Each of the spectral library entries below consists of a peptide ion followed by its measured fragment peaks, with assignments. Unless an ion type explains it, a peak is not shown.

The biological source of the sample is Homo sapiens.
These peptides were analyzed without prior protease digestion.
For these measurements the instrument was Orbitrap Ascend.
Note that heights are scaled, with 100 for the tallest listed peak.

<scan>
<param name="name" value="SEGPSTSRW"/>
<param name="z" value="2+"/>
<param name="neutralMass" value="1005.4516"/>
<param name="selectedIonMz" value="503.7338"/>
<masses>189.09 217.08 274.10 448.23 549.28 636.31 733.36 772.38 790.39 901.42</masses>
<heights>33.0 21.9 4.6 9.1 14.0 28.3 47.9 10.0 100.0 3.0</heights>
<ion>"a2" "b2" "b3" "y3" "y4" "y5" "y6" "y7-H2O" "y7" "y8-H2O"</ion>
</scan>
Probability correct: 0.99

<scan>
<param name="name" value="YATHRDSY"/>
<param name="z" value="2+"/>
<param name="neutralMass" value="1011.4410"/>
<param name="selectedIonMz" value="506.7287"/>
<masses>110.07 136.08 182.08 207.11 235.11 339.15 380.67 540.24 677.30 778.35 831.38 849.39 1012.45</masses>
<heights>3.1 36.3 5.8 32.9 11.0 11.8 7.1 10.1 25.3 100.0 24.1 56.6 78.4</heights>
<ion>"immonium H" "immonium Y" "y1" "a2" "b2" "y5++" "y6-H2O++" "y4" "y5" "y6" "b7" "y7" "precursor"</ion>
</scan>
Probability correct: 0.99

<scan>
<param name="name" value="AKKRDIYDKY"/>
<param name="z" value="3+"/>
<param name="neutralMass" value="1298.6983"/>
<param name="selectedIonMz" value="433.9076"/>
<masses>136.08 182.08 200.14 244.13 310.18 356.73 425.20 427.90 438.26 599.37 712.45 875.51 990.54 1100.57 1118.63 1211.65 1228.67 1299.71</masses>
<heights>28.9 13.0 2.8 4.4 6.7 3.9 2.3 5.1 2.8 16.2 2.4 3.7 31.0 45.3 12.8 13.8 15.5 100.0</heights>
<ion>"immonium Y" "y1" "b2" "int(DK)" "y2" "b6++" "y3" "precursor-H2O+++" "b7++" "b5" "b6" "b7" "b8" "y8" "b9" "y9-NH3" "y9" "precursor"</ion>
</scan>
Probability correct: 0.99